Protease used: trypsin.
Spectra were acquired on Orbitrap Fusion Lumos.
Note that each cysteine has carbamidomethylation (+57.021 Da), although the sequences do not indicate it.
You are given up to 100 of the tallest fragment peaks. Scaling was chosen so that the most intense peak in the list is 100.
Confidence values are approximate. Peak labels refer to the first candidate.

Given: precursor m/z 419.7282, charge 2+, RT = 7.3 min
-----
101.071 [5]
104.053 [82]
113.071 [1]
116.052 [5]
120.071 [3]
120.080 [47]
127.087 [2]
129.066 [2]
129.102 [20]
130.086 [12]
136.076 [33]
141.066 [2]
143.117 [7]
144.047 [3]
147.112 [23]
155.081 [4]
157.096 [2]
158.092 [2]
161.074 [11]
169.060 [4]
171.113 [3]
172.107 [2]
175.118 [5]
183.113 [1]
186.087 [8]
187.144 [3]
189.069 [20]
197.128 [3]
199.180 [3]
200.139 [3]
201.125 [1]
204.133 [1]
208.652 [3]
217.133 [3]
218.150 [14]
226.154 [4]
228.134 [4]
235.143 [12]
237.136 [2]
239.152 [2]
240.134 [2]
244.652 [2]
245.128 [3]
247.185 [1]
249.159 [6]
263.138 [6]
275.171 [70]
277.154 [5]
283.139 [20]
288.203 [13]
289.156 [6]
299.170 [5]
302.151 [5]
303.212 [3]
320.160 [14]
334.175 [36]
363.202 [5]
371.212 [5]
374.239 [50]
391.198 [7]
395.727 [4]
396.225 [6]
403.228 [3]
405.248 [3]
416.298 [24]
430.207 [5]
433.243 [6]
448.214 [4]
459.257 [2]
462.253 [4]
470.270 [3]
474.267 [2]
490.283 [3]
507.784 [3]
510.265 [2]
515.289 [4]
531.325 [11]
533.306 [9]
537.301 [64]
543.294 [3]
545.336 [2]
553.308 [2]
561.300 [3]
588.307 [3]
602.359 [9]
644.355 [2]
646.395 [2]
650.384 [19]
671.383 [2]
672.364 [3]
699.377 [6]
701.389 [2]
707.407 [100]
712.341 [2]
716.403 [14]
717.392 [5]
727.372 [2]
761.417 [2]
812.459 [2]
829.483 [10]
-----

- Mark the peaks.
  147.112 y1 +K
218.150 y2 +A
275.171 y3 +G
374.239 y4 +V
537.301 y5 +Y
650.384 y6 +I
707.407 y7 +G
189.069 b2 +MG
302.151 b3 +I
129.102 y1-H2O
130.086 y1-NH3
200.139 y2-H2O
201.125 y2-NH3
161.074 a2
101.071 internal-GA-CO
129.066 internal-GA
143.117 internal-GI-CO
157.096 internal-VG
171.113 internal-GI
228.134 internal-VGA
235.143 internal-YV-CO
249.159 internal-IY-CO
263.138 internal-YV
277.154 internal-IY
320.160 internal-YVG
334.175 internal-GIY
391.198 internal-YVGA
433.243 internal-GIYV
104.053 immonium M
136.076 immonium Y

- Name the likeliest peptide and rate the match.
  * MGIYVGAK: very high

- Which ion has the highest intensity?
  Ion y7 is the peak at m/z 707.407: the last 7 residues (GIYVGAK), charge 1+.

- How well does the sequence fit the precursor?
  That is an error of 0.0 ppm, since the calculated m/z is 419.7282.

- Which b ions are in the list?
  b2 and b3.

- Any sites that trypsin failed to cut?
  None were missed.